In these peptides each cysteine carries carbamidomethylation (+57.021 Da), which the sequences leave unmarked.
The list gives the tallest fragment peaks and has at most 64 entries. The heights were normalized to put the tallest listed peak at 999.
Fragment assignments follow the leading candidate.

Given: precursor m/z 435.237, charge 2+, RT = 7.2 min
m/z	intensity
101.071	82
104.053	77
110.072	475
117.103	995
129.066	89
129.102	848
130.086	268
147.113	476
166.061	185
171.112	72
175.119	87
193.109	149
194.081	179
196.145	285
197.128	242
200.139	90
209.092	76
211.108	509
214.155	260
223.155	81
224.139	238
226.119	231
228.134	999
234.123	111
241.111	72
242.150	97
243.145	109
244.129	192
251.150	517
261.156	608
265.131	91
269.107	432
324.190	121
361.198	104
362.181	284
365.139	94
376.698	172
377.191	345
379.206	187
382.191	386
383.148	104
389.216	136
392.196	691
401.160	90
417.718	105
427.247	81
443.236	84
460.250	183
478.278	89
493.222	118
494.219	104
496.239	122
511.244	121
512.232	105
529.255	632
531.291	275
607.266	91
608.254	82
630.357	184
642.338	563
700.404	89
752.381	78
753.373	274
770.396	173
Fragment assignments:
  147.113 y1 +K
  261.156 y2 +N
  392.196 y3 +M
  529.255 y4 +H
  265.131 y4^2+
  642.338 y5 +I
  770.396 y6 +Q
  228.134 b2 +VQ
  478.278 b4 +IH
  362.181 b6^2+ +MN
  129.102 y1-H2O
  130.086 y1-NH3
  243.145 y2-H2O
  244.129 y2-NH3
  511.244 y4-H2O
  512.232 y4-NH3
  753.373 y6-NH3
  377.191 y6-NH3^2+
  211.108 b2-NH3
  324.190 b3-NH3
  200.139 a2
  214.155 int(QI-CO)
  223.155 int(IH-CO)
  241.111 int(HM-CO)
  242.150 int(QI)
  251.150 int(IH)
  269.107 int(HM)
  379.206 int(QIH)
  382.191 int(IHM)
  383.148 int(HMN)
  101.071 immonium Q
  104.053 immonium M
  110.072 immonium H
ID: VQIHMNK
Est. probability: 99%
Next best: n/a
PTMs: none | Monoisotopic mass: 868.4589 Da | Intensity explained: 67% | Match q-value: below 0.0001

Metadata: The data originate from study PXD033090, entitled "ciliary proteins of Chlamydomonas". Species sampled: Chlamydomonas reinhardtii. Recorded for this sample: strain: 21gr (CC-1690, mt+); genotype: wild type; material: cilia. Enzyme: trypsin. The instrument in this experiment was Q Exactive HF; ions were fragmented by HCD.